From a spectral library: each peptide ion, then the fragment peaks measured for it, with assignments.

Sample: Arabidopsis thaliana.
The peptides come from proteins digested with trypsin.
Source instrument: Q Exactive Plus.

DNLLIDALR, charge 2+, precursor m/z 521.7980
• 84.081 / 5
• 86.097 / 100 [Imm-L/I]
• 88.040 / 7 [a1]
• 91.058 / 5
• 97.524 / 7
• 110.072 / 4
• 120.081 / 13
• 129.102 / 10
• 130.065 / 3
• 136.076 / 4
• 157.134 / 9
• 159.091 / 4
• 167.056 / 8
• 175.118 / 11 [y1]
• 185.056 / 5
• 199.181 / 32 [internal LL-CO]
• 212.067 / 3 [b2-H2O]
• 213.051 / 5 [b2-NH3]
• 227.175 / 15 [internal LL]
• 230.077 / 49 [b2]
• 246.182 / 5
• 298.139 / 7
• 299.061 / 14
• 301.060 / 13
• 302.060 / 4
• 315.166 / 4 [a3]
• 343.162 / 12 [b3]
• 358.160 / 7
• 359.240 / 16 [y3]
• 411.224 / 4
• 417.033 / 3
• 418.994 / 6
• 471.243 / 6
• 474.272 / 12 [y4]
• 587.351 / 37 [y5]
• 700.436 / 26 [y6]
• 701.427 / 5
• 813.513 / 7 [y7]
• 815.484 / 8
• 928.569 / 3
Match confidence: confident, 99%

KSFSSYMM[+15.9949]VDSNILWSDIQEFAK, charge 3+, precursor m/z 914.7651
• 200.139 / 7 [y2-H2O]
• 202.082 / 6 [internal SN]
• 218.150 / 9 [y2]
• 272.175 / 6 [internal LW-CO]
• 300.171 / 6 [internal LW]
• 362.138 / 6 [internal M[+15.9949]VD]
• 365.219 / 16 [y3]
• 430.192 / 5 [internal DSNI]
• 489.704 / 6 [b8++]
• 494.261 / 15 [y4]
• 537.266 / 5 [b5]
• 573.255 / 9
• 596.753 / 11 [b10++]
• 605.298 / 6 [y5-NH3]
• 622.320 / 16 [y5]
• 631.277 / 5
• 640.273 / 5 [b11++]
• 688.287 / 10 [b12-H2O++]
• 700.328 / 12 [b6]
• 721.837 / 7
• 735.404 / 19 [y6]
• 753.833 / 23 [b13++]
• 831.368 / 16 [b7]
• 850.432 / 25 [y7]
• 937.462 / 86 [y8]
• 978.405 / 21 [b8]
• 979.394 / 7
• 1077.473 / 17 [b9]
• 1105.532 / 6 [y9-H2O]
• 1123.542 / 100 [y9]
• 1192.502 / 14 [b10]
• 1219.603 / 8 [y10-NH3]
• 1236.625 / 57 [y10]
• 1279.545 / 7
• 1329.583 / 5 [b12-CH4SO]
• 1375.551 / 6
• 1376.571 / 6
• 1393.578 / 32 [b12]
• 1506.659 / 16 [b13]
• 1619.756 / 12 [b14]
Match confidence: probable, 95%